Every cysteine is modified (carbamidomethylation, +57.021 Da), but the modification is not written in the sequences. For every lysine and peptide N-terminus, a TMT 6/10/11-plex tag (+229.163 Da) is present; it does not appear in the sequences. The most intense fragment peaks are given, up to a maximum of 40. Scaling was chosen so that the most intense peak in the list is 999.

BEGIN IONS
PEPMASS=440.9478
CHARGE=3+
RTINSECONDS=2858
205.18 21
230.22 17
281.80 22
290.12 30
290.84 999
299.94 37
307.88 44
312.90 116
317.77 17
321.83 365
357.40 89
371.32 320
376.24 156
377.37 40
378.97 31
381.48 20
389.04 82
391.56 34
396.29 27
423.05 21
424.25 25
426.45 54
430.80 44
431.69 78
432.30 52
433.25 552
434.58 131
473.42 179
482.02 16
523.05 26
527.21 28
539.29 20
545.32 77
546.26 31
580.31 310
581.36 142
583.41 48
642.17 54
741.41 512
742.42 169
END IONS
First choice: LTTPVFGK
P(correct): 98%
Formula: C57[13C]8H107N11[15N]2O15
Monoisotopic mass: 1319.8219 Da
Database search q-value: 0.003
Protein: Lanosterol 14-alpha demethylase (CYP51A1, Q16850)
Neutral mass: 1319.822 Da
Residues the ladder does not order: L1-T3
Assignments: 290.84: y3^2+ | 312.90: b4-H2O^2+ | 321.83: b4^2+ | 371.32: b5^2+ | 376.24: y1 | 377.37: y1 isotope | 389.04: y5^2+ | 433.25: y2 | 473.42: b7^2+ | 527.21: b3-H2O | 545.32: b3 | 546.26: b3 isotope | 580.31: y3 | 581.36: y3 isotope | 741.41: b5 | 742.42: b5 isotope

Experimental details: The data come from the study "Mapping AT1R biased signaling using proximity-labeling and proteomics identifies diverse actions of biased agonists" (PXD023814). Organism(s): Homo sapiens. Sample conditions: material: cells (streptavidin-enriched proximity-labeled proteins); genotype: doxycycline-inducible AT1R-APEX overexpression; extract: biotin-streptavidin enrichment; method: TMT multiplexed labeling, Orbitrap. The peptides result from digestion with trypsin. Fragmentation was carried out by CID. Fragment tolerance: 0.5 m/z.